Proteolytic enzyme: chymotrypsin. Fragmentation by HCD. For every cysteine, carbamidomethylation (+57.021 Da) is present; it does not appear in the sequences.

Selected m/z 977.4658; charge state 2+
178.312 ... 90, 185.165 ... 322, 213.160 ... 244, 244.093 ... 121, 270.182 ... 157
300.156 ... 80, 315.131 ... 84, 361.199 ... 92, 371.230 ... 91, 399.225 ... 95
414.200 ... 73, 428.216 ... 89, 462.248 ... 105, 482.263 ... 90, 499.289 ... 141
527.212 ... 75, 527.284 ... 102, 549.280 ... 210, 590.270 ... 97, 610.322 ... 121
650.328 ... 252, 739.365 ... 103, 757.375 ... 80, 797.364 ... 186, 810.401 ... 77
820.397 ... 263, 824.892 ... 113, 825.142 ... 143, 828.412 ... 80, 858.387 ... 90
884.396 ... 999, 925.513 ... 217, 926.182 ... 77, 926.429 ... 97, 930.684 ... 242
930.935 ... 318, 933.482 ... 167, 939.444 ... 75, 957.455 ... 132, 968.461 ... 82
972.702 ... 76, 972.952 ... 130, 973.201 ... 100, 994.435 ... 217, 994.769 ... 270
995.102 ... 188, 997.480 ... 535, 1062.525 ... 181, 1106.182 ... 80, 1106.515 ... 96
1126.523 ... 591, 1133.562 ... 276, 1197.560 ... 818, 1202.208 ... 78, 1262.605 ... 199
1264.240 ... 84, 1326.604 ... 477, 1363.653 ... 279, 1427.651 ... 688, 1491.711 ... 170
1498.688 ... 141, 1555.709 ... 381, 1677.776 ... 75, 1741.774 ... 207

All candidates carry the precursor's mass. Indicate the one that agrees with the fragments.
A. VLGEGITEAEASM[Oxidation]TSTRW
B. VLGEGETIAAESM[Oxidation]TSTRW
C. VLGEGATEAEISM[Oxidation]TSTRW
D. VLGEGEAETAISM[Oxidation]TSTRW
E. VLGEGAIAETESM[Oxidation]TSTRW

Option C. Matched b and y ions per candidate: 12 for A, 12 for B, 21 for C, 14 for D and 14 for E.

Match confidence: 99%
Fragment matches: a2 185.165, b2 213.160, int(GEG) 244.093, b3 270.182, int(LGE) 300.156, int(GEGA) 315.131, y2 361.199, a4 371.230, b4 399.225, y3 462.248, a6 499.289, b6 527.284, y4 549.280, b7-H2O 610.322, y5 650.328, b8-H2O 739.365, b8 757.375, y6 797.364, b9-H2O 810.401, y7-CH4SO 820.397, b9 828.412, y7 884.396, y8-CH4SO 933.482, b10-H2O 939.444, b10 957.455, precursor-H2O^2+ 968.461, y8 997.480, y9-CH4SO 1062.525, y9 1126.523, y10-CH4SO 1133.562, y10 1197.560, y11-CH4SO 1262.605, y11 1326.604, y12-CH4SO 1363.653, y12 1427.651, y14-CH4SO 1491.711, y13 1498.688, y14 1555.709, y16-CH4SO 1677.776, y16 1741.774